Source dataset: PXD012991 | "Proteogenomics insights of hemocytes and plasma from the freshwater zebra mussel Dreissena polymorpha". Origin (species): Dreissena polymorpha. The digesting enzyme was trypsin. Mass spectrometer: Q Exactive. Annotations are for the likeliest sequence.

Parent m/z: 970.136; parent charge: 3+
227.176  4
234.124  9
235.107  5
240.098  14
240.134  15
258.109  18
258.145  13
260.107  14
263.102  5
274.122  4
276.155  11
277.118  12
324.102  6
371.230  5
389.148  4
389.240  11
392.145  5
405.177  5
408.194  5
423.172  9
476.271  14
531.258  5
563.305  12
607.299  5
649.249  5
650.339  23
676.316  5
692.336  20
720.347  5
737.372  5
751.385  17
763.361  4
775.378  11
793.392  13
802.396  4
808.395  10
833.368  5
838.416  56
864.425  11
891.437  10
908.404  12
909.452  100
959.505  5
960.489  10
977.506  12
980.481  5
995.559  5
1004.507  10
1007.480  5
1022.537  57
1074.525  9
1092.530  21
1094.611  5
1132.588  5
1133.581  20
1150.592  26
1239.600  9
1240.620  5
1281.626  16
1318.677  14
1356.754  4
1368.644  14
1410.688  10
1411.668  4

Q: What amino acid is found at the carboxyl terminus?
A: K = lysine.

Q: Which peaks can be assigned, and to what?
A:
276.155: y2 +EK
389.240: y3 +L
476.271: y4 +S
563.305: y5 +S
650.339: y6 +S
737.372: y7 +S
808.395: y8 +A
980.481: y10 +TA
258.145: b2 +EK
371.230: b3 +L
531.258: b4 +C(+57.02)
793.392: b6 +YV
864.425: b7 +A
977.506: b8 +L
1092.530: b9 +D
1239.600: b10 +F
1368.644: b11 +E
720.347: y7-NH3
240.134: b2-H2O
676.316: b5-H2O
775.378: b6-H2O
959.505: b8-H2O
960.489: b8-NH3
1074.525: b9-H2O
392.145: int(DFE)
405.177: int(FEQ)
423.172: int(C(+57.02)YV)

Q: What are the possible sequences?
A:
1. EKLC(+57.02)YVALDFEQEM(+15.99)RTAASSSSLEK, highly likely, 90%

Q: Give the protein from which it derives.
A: Actin (DPMN_090914, A0A9D4L0N4), residues 215 to 239.

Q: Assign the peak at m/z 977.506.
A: The annotation at m/z 977.506 is b8, which stands for the first 8 residues (EKLCYVAL), charge 1+.

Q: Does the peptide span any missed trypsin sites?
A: Missed after K2 and R15; count 2.

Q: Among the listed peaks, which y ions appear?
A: y2, y3, y4, y5, y6, y7, y8 and y10.